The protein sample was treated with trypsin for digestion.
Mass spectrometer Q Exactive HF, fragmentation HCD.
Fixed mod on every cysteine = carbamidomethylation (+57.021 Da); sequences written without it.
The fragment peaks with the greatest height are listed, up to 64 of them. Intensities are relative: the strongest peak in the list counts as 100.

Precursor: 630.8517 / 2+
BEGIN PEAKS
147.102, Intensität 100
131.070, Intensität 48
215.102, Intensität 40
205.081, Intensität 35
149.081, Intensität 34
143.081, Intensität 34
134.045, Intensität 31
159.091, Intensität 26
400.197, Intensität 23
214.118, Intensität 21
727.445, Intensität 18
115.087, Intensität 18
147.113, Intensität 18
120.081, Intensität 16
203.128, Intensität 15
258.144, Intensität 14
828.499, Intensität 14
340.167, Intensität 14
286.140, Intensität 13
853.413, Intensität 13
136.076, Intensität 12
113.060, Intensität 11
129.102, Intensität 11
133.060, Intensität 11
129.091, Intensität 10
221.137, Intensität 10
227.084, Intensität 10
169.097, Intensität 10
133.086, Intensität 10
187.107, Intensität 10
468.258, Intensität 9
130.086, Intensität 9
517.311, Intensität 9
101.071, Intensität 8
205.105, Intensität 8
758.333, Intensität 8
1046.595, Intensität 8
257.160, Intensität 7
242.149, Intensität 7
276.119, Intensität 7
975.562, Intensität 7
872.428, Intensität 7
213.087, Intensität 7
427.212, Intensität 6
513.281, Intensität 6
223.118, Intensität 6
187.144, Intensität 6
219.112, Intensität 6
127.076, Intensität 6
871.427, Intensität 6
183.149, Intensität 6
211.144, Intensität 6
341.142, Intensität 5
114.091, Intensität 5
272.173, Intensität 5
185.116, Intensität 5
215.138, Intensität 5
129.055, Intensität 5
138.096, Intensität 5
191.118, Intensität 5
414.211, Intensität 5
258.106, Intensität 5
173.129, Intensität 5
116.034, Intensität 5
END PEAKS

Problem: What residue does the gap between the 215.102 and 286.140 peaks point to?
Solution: The difference is 71.038, which corresponds to alanine (A), residue mass 71.037.

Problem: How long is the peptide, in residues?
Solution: 11 amino acid residues.

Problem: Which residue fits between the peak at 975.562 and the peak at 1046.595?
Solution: Delta = 71.033; match: alanine (A) (residue mass 71.037).

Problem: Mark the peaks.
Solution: y1+ +K at 147.113; y4+ +WAL at 517.311; y6+ +PI at 727.445; y7+ +T at 828.499; y8+ +F at 975.562; y9+ +A at 1046.595; b2+ +VD at 215.102; b3+ +A at 286.140; y1-H2O+ at 129.102; y1-NH3+ at 130.086; a2+ at 187.107; a3+ at 258.144; internal-PIWA at 468.258; imm F at 120.081; imm W at 159.091

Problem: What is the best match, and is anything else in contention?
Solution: VDAFTPIWALK
Conf.: 99%

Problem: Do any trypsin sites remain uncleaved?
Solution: There are none.

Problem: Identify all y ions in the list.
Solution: y1, y4, y6, y7, y8 and y9.

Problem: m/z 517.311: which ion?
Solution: m/z 517.311 corresponds to y4+, i.e. the last 4 residues (WALK), charge 1+.